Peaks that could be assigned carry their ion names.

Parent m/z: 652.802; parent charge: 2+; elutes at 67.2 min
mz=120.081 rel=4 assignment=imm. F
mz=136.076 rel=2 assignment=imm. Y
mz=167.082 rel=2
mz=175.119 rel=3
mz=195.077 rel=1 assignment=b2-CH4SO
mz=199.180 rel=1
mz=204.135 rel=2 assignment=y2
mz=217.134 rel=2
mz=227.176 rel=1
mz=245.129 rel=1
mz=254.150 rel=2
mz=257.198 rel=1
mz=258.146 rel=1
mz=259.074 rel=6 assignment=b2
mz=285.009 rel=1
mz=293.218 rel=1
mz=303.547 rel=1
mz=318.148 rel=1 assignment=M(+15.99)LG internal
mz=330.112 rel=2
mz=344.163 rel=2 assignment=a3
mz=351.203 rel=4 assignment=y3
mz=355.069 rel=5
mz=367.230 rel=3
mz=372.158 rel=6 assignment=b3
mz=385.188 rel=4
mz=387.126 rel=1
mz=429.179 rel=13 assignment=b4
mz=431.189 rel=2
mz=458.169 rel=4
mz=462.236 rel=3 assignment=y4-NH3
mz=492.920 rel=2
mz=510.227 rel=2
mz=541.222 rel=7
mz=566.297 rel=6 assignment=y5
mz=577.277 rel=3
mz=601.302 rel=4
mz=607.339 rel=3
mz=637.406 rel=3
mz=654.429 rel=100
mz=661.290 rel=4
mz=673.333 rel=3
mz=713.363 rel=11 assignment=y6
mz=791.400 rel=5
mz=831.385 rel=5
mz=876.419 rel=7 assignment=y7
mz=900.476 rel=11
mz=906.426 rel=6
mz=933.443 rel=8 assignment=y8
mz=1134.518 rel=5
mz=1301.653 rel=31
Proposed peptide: (-17.03)-QM(+15.99)LGYFSQFGK, 0.99
Chemical formula: C61H85N13O17S
Monoisotopic mass: 1303.5907 Da
Intensity explained: 24%
Backbone bonds with an ion: 7 of 10
Taxon: Chlamydomonas reinhardtii
Precursor neutral mass: 1303.589 Da
Residues whose order the peaks leave open: Q1-M2, S7-Q8, G10-K11

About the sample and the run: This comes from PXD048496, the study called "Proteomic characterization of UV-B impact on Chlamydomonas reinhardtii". The sample is from Chlamydomonas reinhardtii. Recorded for this sample: material: cells, membrane-enriched pellet; treatment: control (UV-B blocked); time: 16 h; medium: High Salt Medium. The proteins were cleaved with trypsin. The instrument was Q Exactive HF.